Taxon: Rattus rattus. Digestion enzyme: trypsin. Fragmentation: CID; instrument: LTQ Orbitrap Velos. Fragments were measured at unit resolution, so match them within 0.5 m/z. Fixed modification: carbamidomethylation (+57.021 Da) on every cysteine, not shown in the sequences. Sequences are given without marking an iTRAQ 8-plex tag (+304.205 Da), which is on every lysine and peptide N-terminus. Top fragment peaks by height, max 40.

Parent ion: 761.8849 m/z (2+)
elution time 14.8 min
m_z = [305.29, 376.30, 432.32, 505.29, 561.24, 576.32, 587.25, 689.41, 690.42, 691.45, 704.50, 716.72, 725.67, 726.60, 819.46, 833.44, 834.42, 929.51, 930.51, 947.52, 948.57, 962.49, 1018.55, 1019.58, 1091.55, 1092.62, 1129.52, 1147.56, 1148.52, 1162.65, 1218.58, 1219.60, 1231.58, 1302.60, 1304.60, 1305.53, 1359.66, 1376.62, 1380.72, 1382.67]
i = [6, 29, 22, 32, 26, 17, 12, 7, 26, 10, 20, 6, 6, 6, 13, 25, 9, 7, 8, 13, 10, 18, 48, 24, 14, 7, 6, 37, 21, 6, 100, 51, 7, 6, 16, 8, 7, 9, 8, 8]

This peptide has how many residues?
Residue count: 11.

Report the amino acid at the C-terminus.
Arginine, written R.

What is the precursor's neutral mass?
1521.755 Da = 2 × (m/z − 1.00728).

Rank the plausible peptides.
AEAQEEEASVR
Est. probability: 0.99

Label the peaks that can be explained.
432.32 is y4, 561.24 is y5, 690.42 is y6, 819.46 is y7, 947.52 is y8, 1018.55 is y9, 1147.56 is y10, 376.30 is b1, 505.29 is b2, 576.32 is b3, 704.50 is b4, 833.44 is b5, 962.49 is b6, 1091.55 is b7, 1162.65 is b8, 929.51 is y8-H2O, 930.51 is y8-NH3, 1129.52 is y10-H2O, 1231.58 is b9-H2O, 691.45 is y6 13C, 834.42 is b5 13C, 948.57 is y8 13C, 1019.58 is y9 13C, 1092.62 is b7 13C, 1148.52 is y10 13C

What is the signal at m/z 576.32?
The ion observed at m/z 576.32 is b3. It represents the first 3 residues (AEA), charge 1+.